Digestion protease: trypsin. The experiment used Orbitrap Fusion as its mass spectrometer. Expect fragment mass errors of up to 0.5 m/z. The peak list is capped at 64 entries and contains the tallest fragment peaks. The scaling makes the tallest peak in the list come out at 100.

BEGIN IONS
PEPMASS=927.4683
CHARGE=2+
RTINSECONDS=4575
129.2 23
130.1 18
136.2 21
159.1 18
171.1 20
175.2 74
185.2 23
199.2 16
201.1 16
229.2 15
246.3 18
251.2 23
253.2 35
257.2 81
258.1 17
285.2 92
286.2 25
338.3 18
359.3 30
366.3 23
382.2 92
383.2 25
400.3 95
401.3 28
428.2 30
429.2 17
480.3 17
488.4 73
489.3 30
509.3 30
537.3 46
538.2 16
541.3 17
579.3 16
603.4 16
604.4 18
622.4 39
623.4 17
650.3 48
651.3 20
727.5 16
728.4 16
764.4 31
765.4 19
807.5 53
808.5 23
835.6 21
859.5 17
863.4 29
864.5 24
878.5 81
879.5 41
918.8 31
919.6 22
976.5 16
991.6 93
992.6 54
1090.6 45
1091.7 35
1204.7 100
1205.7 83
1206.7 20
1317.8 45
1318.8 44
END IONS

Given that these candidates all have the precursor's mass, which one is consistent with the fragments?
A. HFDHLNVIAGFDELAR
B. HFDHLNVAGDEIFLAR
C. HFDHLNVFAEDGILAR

A fits best.

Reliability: very high, 99%
Assigned peaks: {"y1": 175.2, "y2-NH3": 229.2, "y2": 246.3, "a2": 257.2, "b2": 285.2, "y3": 359.3, "b3-H2O": 382.2, "b3-H2O iso1": 383.2, "b3": 400.3, "b3 iso1": 401.3, "y4": 488.4, "y4 iso1": 489.3, "a4": 509.3, "b4": 537.3, "b4 iso1": 538.2, "y5": 603.4, "a5": 622.4, "b5": 650.3, "b5 iso1": 651.3, "b6": 764.4, "b6 iso1": 765.4, "y7": 807.5, "y7 iso1": 808.5, "a7": 835.6, "b7": 863.4, "y8": 878.5, "y8 iso1": 879.5, "prec-H2O++": 918.8, "b8": 976.5, "y9": 991.6, "y9 iso1": 992.6, "y10": 1090.6, "y10 iso1": 1091.7, "y11": 1204.7, "y11 iso1": 1205.7, "y12": 1317.8, "y12 iso1": 1318.8}